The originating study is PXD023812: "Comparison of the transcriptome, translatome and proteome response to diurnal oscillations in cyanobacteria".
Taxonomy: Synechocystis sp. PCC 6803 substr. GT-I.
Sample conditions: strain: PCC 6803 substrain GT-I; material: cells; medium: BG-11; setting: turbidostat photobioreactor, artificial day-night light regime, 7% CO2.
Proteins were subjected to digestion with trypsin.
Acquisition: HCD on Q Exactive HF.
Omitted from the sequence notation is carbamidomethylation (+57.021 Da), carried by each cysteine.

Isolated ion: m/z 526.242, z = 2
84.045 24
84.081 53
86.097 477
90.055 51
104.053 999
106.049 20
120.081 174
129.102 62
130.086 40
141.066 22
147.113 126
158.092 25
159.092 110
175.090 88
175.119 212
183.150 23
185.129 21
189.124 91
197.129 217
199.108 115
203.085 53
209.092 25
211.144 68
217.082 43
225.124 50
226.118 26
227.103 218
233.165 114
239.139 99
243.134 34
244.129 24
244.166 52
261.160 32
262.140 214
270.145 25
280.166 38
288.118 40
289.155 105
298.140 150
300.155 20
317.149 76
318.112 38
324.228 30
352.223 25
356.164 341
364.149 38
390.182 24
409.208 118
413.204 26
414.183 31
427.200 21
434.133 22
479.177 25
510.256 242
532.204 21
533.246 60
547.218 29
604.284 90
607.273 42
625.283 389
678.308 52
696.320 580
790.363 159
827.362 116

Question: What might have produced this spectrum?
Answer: (-17.03)-QLMADTFDK
Certainty: 0.99

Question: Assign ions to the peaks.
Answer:
y1 147.113
y2 262.140
y3 409.208
y4 510.256
y5 625.283
y6 696.320
y7 827.362
y7²⁺ 414.183
b2 225.124
b3 356.164
b4 427.200
y1-H2O 129.102
y1-NH3 130.086
y2-H2O 244.129
y5-H2O 607.273
y6-H2O 678.308
a1 84.045
a2 197.129
internal MA-CO 175.090
internal MA 203.085
internal DT 217.082
internal ADT 288.118
internal MAD 318.112
internal DTF 364.149
internal DTFD 479.177
imm K-NH3 84.081
imm L/I 86.097
imm M 104.053
imm F 120.081